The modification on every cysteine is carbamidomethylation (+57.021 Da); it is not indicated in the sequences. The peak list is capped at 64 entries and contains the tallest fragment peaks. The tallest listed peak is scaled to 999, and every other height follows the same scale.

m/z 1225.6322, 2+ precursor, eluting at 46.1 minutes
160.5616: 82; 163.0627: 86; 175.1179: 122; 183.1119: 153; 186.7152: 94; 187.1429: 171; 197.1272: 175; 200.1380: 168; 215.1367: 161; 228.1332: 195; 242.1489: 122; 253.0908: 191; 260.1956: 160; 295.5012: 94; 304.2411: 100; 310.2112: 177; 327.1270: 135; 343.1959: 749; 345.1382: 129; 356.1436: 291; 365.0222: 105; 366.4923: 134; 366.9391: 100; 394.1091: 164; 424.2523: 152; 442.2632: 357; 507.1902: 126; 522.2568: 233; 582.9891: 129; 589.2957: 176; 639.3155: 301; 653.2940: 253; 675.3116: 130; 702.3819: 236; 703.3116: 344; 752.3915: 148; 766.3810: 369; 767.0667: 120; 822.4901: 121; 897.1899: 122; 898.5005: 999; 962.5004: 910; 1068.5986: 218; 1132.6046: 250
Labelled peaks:
* 260.1956 = y2 +IK
* 522.2568 = y4 +M(+15.99)D
* 653.2940 = y5 +M
* 766.3810 = y6 +L
* 962.5004 = y8 +PV
* 1132.6046 = y10 +GI
* 215.1367 = b2 +TI
* 343.1959 = b3 +Q
* 442.2632 = b4 +V
* 589.2957 = y5-CH4SO
* 702.3819 = y6-CH4SO
* 898.5005 = y8-CH4SO
* 197.1272 = b2-H2O
* 424.2523 = b4-H2O
* 187.1429 = a2
* 200.1380 = internal-QV-CO
* 228.1332 = internal-QV
* 242.1489 = internal-IQ
* 310.2112 = internal-IPV
* 327.1270 = internal-SEQ-H2O
* 345.1382 = internal-SEQ
* 394.1091 = internal-MM(+15.99)D
* 507.1902 = internal-LMM(+15.99)D
* 703.3116 = internal-PVLMM(+15.99)D
Putative peptide: TIQVFSEQLSNAGIPVLMM(+15.99)DIK (probable, 85%)
Modified residues: oxidation on M19 | Formula: C108H180N26O34S2 | Backbone bonds with an ion: 9 of 21 | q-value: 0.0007 | From protein: Helicase HerA-like C-terminal domain-containing protein (Fjoh_0494, A5FMP5) | Protein's organism: Flavobacterium johnsoniae | Observed mass: 2449.250 Da | Residues whose order the peaks leave open: T1-I2, F5-A12, G13-I14, P15-V16, M19-D20, I21-K22

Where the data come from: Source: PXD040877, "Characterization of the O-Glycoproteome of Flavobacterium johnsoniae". In terms of species, the sample is from Flavobacterium johnsoniae UW101. Recorded for this sample: strain: UW101; material: soluble fraction; extract: SDS-PAGE gel bands, trypsin digest. The sample was digested using trypsin. The spectra were recorded on Orbitrap Fusion Lumos.